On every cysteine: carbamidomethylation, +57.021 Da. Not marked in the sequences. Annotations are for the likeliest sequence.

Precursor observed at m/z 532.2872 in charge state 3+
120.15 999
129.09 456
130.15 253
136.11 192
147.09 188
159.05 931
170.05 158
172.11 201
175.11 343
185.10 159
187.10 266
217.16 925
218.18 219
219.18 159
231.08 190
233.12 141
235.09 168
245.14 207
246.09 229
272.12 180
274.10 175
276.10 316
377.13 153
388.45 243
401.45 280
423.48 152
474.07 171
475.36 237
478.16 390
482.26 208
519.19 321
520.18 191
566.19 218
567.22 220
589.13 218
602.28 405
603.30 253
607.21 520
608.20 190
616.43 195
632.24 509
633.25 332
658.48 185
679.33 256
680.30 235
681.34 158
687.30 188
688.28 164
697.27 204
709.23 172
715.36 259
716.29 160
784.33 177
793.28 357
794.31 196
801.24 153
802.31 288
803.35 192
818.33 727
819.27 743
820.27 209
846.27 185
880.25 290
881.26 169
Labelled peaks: 147.09 y1+, 276.10 y2+, 377.13 y3+, 478.16 y4+, 607.21 y5+, 793.28 y6+, 880.25 y7+, 602.28 b6+, 715.36 b7+, 802.31 b8+, 129.09 y1-H2O+, 120.15 immonium F, 159.05 immonium W, 608.20 y5+ isotope, 794.31 y6+ isotope, 803.35 b8+ isotope, 881.26 y7+ isotope
Sequences that fit:
* KLFVGGLSWETTEK (almost certain)
Modified residues: none
Molecular formula: C74H115N17O22
Monoisotopic mass: 1593.8403 Da
Error: -0.3 ppm
Share of listed intensity explained: 35%
Backbone bonds with an ion: 8 of 13
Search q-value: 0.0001
Source protein: RNA-binding protein squid (sqd, Q08473)
Position in protein: 57-70
Residues the ladder does not order: K1-G6

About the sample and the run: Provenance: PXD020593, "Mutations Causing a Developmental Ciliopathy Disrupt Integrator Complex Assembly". Species in the dataset: Drosophila melanogaster and Homo sapiens. Experimental condition: strain: S2. enzyme=trypsin. The spectra were recorded on Orbitrap Fusion. Fragment masses are of low resolution, good to about 0.5 m/z.